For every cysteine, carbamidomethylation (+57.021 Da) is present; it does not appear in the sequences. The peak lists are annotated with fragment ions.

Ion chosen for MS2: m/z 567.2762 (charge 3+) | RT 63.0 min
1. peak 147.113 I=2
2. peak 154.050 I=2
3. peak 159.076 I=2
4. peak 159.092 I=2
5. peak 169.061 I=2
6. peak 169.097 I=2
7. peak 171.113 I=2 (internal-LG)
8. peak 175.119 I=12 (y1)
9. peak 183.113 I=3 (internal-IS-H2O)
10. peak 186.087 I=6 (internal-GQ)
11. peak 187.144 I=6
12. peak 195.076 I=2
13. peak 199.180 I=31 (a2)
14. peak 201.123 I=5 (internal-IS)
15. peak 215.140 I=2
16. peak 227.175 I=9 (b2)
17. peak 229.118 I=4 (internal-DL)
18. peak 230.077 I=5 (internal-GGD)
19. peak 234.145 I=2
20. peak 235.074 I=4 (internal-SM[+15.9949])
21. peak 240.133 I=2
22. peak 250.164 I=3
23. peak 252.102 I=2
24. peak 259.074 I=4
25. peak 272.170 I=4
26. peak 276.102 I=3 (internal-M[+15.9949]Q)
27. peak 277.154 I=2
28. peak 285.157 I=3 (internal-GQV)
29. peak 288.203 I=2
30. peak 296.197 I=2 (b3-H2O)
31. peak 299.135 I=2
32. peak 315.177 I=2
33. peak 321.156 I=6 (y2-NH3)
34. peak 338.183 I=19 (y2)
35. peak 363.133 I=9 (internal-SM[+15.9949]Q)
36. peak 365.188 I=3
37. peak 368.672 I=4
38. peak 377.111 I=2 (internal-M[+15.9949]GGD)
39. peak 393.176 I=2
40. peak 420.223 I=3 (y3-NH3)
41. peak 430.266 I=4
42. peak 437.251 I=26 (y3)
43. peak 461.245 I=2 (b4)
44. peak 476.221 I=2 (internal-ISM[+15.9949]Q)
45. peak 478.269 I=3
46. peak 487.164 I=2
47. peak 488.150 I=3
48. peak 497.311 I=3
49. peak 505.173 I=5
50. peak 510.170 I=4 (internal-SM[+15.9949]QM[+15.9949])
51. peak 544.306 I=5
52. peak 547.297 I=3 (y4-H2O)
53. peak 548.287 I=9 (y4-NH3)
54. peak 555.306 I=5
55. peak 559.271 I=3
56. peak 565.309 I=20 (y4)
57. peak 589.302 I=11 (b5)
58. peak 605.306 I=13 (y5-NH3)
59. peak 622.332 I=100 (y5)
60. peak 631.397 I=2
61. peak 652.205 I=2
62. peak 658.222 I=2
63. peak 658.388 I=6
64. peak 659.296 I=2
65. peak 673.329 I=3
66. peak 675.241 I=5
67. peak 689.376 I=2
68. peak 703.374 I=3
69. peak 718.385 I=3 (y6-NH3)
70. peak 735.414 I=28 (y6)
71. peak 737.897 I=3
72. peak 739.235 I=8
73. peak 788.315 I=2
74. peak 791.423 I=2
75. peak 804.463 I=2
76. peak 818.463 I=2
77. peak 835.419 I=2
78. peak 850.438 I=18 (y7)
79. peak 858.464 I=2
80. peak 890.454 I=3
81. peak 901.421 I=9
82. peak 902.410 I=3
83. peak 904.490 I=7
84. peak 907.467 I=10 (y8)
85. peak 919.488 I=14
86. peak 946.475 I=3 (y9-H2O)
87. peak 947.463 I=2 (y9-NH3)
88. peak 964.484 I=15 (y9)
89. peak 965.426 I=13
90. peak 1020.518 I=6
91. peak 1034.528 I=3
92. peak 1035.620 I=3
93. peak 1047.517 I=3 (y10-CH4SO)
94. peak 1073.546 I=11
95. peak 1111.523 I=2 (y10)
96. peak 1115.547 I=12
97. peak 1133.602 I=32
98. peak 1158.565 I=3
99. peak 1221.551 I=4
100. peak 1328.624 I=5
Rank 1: LISM[+15.9949]QM[+15.9949]GGDLGQVYR
P(correct): 99%
Close rivals: none
Modified residues: oxidation on M4 and oxidation on M6 | Mass error: -0.1 ppm | Share of listed intensity explained: 60% | Bond coverage: 12 of 14 | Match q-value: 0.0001 | Residues whose order the peaks leave open: S3-M4

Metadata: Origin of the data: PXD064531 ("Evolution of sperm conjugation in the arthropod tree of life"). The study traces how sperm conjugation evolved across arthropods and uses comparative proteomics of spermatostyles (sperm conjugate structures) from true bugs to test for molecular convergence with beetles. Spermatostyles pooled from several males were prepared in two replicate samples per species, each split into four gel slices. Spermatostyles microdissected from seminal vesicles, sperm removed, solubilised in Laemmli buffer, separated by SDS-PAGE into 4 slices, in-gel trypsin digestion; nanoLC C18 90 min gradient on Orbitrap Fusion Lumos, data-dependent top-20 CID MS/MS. Experimental condition: organism: Cuerna striata; material: spermatostyles (pooled from several males); extract: SDS-PAGE gel slice, in-gel tryptic digest; fraction: gel slice 3. For digestion, trypsin was used. Instrument for these spectra: Orbitrap Fusion Lumos.